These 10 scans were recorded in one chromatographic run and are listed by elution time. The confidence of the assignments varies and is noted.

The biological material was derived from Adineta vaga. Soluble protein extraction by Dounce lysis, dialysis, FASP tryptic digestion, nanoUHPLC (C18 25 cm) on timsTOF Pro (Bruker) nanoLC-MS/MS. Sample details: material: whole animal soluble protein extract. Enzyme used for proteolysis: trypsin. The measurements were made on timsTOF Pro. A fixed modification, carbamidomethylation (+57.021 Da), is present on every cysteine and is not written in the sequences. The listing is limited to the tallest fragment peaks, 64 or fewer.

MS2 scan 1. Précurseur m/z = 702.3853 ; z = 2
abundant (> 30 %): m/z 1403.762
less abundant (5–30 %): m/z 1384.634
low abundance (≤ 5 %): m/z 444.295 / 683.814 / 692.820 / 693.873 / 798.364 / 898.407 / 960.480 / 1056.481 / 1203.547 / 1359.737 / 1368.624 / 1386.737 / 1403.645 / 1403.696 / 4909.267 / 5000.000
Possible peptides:
1. RTQGISTTDLVGR [possible]
Fragment matches:
mz,ion
444.295,y_4+
693.873,prec-NH3++
960.480,b_9+
1403.762,prec+

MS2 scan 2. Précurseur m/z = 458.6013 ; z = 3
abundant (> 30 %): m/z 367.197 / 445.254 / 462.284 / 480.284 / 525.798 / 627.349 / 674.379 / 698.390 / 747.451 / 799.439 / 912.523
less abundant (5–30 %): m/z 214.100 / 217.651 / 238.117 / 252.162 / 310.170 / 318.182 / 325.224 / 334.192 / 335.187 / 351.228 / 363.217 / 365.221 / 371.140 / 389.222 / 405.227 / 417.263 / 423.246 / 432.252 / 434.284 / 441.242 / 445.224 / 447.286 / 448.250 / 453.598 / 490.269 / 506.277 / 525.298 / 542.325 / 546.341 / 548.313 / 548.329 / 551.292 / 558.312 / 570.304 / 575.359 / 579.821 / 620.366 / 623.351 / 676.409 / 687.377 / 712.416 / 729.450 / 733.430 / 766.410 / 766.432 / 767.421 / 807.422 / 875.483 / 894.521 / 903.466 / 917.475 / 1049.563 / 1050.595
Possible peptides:
1. KPVHLTAFIGYK [possible]
2. KPVHLTAFLGYK [possible]
Leucine and isoleucine cannot be told apart here.
Fragment matches (first sequence):
mz,ion
310.170,y_2+
318.182,FIG internal
325.224,b_3+
365.221,b_7-H2O++
367.197,y_3+
434.284,a_4+
445.254,b_4-NH3+
448.250,y_8-NH3++
462.284,b_4+
480.284,y_4+
525.298,y_9++
575.359,b_5+
623.351,y_11++
627.349,y_5+
676.409,b_6+
698.390,y_6+
729.450,b_7-H2O+
747.451,b_7+
799.439,y_7+
894.521,b_8+
912.523,y_8+
1049.563,y_9+

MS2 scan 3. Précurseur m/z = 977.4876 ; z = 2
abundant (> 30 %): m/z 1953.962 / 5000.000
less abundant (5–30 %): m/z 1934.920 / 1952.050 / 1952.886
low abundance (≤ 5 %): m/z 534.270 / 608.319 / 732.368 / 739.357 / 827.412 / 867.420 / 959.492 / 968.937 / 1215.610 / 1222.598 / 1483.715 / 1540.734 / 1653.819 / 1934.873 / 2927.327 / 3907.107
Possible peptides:
1. SNVLGHMQQGGLPTPFDR [probable]
Theoretical neutral mass: 1952.9527 Da
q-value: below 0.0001
Fragment matches:
mz,ion
534.270,y_4+
608.319,b_6+
732.368,y_6+
739.357,b_7+
827.412,y_15++
867.420,b_8+
959.492,y_9+
1215.610,y_11+
1222.598,b_12+
1483.715,y_13+
1540.734,y_14+
1653.819,y_15+
1953.962,prec+

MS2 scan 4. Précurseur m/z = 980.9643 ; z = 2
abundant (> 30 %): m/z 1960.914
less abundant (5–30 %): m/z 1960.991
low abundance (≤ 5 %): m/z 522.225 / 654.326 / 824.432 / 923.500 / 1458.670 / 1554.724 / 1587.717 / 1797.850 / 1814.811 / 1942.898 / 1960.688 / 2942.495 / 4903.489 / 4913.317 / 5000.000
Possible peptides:
1. YPIEHGLVTNWEDMEK [probable]
Theoretical neutral mass: 1959.9037 Da
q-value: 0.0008
Fragment matches:
mz,ion
522.225,y_4+
1458.670,y_12+
1554.724,b_13+
1587.717,y_13+
1797.850,y_15+
1814.811,b_15+
1960.914,prec+

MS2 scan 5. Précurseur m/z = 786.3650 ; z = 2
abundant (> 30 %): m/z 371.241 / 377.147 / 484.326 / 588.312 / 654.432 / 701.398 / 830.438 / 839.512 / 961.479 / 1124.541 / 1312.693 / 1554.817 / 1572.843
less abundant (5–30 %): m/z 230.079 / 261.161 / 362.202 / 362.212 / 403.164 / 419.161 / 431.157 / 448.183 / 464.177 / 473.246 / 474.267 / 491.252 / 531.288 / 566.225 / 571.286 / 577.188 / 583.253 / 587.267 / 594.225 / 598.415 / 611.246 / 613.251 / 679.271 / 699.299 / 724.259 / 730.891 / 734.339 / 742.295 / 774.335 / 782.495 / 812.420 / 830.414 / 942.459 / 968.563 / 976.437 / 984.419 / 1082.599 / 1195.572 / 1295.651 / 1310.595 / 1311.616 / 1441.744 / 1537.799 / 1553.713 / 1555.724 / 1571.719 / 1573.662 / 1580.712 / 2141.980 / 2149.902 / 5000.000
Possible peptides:
1. FNDAYMELGGLGER [confident]
Theoretical neutral mass: 1570.7086 Da
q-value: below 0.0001
Fragment matches:
mz,ion
230.079,ND internal
377.147,b_3+
431.157,b_4-NH3+
448.183,b_4+
464.177,NDAY internal
474.267,y_4+
531.288,y_5+
571.286,y_6-NH3+
583.253,a_5+
588.312,y_6+
594.225,b_5-NH3+
611.246,b_5+
701.398,y_7+
742.295,b_6+
812.420,y_8-H2O+
830.438,y_8+
961.479,y_9+
984.419,b_8+
1124.541,y_10+
1195.572,y_11+
1310.595,y_12+
1571.719,prec+
Likely interfering peptide: LFTENEGQGLLPVR, 2+, precursor 786.92. Ions: b_2+ 261.161, y_3+ 371.241, y_4+ 484.326, b_4+ 491.252, y_6+ 654.432, b_6+ 734.339, y_8+ 839.512, b_9+ 976.437, y_10+ 1082.599, y_12+ 1312.693

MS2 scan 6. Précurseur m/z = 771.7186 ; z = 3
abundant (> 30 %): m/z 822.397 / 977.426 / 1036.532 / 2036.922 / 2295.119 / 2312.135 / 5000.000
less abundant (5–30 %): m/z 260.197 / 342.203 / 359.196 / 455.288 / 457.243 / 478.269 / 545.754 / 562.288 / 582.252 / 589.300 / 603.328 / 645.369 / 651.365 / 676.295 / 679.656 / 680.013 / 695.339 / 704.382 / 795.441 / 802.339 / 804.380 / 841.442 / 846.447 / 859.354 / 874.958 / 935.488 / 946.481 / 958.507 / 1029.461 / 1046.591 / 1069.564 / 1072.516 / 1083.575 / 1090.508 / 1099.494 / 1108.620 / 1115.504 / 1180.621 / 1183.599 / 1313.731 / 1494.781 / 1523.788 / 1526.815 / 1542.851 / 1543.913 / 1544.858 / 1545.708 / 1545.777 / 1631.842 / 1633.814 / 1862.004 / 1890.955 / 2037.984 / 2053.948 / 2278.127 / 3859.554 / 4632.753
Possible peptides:
1. QFFCVHGGLSPEIHTLDDIK [confident]
Theoretical neutral mass: 2312.1260 Da
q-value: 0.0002
Fragment matches:
mz,ion
260.197,y_2+
704.382,y_6+
802.339,b_6-NH3+
841.442,y_7+
859.354,b_7-NH3+
1029.461,b_9-NH3+
1083.575,y_9+
1115.504,b_10-H2O+
1180.621,y_10+
1494.781,y_14+
1631.842,y_15+
1890.955,y_17+
2036.922,b_18-NH3+
2053.948,b_18+

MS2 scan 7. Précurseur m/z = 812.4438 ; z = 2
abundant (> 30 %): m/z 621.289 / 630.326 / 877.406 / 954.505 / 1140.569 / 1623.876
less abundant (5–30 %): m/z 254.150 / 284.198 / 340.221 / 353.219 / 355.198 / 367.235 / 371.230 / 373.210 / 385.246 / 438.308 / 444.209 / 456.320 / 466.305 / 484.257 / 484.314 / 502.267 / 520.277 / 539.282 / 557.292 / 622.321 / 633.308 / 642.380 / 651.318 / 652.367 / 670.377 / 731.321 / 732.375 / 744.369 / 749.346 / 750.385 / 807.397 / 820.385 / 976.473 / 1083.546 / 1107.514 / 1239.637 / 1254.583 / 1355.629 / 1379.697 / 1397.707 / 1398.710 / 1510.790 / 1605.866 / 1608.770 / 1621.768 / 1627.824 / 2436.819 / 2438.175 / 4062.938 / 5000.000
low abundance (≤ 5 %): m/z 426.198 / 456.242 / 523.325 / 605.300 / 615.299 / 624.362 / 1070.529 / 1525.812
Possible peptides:
1. ILGTVGEPINPEAWK [confident]
Theoretical neutral mass: 1622.8668 Da
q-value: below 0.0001
Fragment matches:
mz,ion
284.198,b_3+
367.235,b_4-H2O+
371.230,LGTV internal
385.246,b_4+
456.320,a_5+
466.305,b_5-H2O+
484.314,b_5+
523.325,b_6-H2O+
622.321,PINPEA internal
630.326,y_5+
642.380,a_7+
652.367,b_7-H2O+
670.377,b_7+
744.369,y_6+
954.505,y_8+
1083.546,y_9+
1140.569,y_10+
1239.637,y_11+
1379.697,y_13-H2O+
1397.707,y_13+
1398.710,y_13+ M+1
1510.790,y_14+
1623.876,prec+

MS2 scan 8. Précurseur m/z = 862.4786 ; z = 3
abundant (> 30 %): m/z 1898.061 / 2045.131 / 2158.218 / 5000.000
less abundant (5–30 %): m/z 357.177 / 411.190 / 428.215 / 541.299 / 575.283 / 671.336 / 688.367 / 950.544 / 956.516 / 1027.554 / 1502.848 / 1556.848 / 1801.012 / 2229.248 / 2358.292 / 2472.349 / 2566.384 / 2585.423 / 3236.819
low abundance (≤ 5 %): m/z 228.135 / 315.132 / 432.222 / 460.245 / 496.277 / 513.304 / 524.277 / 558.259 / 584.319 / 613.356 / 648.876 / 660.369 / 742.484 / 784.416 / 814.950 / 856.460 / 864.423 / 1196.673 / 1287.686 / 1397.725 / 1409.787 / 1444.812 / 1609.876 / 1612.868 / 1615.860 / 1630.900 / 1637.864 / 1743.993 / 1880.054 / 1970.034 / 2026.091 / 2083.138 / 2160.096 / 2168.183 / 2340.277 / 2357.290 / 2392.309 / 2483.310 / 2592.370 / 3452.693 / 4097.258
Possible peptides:
1. INEAIFPGLQGGPHNNAIGAIAVALK [probable]
Theoretical neutral mass: 2584.4126 Da
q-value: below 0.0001
Fragment matches:
mz,ion
228.135,b_2+
315.132,NEA internal
357.177,b_3+
411.190,b_4-NH3+
428.215,b_4+
513.304,a_5+
524.277,b_5-NH3+
541.299,b_5+
660.369,a_6+
671.336,b_6-NH3+
688.367,b_6+
742.484,y_8+
1502.848,y_16+
1630.900,y_17+
1743.993,y_18+
1801.012,y_19+
1898.061,y_20+
2045.131,y_21+
2158.218,y_22+
2229.248,y_23+
2340.277,y_24-H2O+
2358.292,y_24+
2472.349,y_25+
2585.423,prec+

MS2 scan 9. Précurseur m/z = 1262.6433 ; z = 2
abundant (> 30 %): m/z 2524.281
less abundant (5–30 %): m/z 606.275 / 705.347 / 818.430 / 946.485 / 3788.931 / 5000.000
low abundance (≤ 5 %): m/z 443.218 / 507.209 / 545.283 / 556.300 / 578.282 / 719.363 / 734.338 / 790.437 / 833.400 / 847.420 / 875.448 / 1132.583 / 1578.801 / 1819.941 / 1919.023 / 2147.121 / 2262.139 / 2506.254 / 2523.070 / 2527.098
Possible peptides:
1. YVDEVVIGAPYSVTMELINHFK [probable]
Theoretical neutral mass: 2523.2719 Da
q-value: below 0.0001
Fragment matches:
mz,ion
507.209,b_4+
545.283,y_4+
578.282,a_5+
606.275,b_5+
705.347,b_6+
790.437,a_7+
818.430,b_7+
875.448,b_8+
946.485,b_9+
1132.583,y_9+
1578.801,y_13+
1819.941,y_16+
1919.023,y_17+
2147.121,y_19+
2262.139,y_20+
2524.281,prec+

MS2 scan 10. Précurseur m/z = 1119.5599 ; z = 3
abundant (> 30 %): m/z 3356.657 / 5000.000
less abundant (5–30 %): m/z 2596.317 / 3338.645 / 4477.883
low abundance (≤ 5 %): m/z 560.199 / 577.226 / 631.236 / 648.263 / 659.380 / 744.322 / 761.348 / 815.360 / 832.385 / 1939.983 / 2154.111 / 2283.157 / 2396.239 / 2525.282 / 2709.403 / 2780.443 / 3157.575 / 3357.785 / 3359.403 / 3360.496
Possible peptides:
1. QAFDDAIAELETLNEDTYKDSTLIMQLLR [probable]
Theoretical neutral mass: 3355.6494 Da
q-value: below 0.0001
Fragment matches:
mz,ion
560.199,b_5-NH3+
577.226,b_5+
631.236,b_6-NH3+
648.263,b_6+
659.380,y_11++
744.322,b_7-NH3+
761.348,b_7+
815.360,b_8-NH3+
832.385,b_8+
1939.983,y_16+
2154.111,y_18+
2283.157,y_19+
2396.239,y_20+
2525.282,y_21+
2596.317,y_22+
2709.403,y_23+
2780.443,y_24+
3157.575,y_27+
3356.657,prec+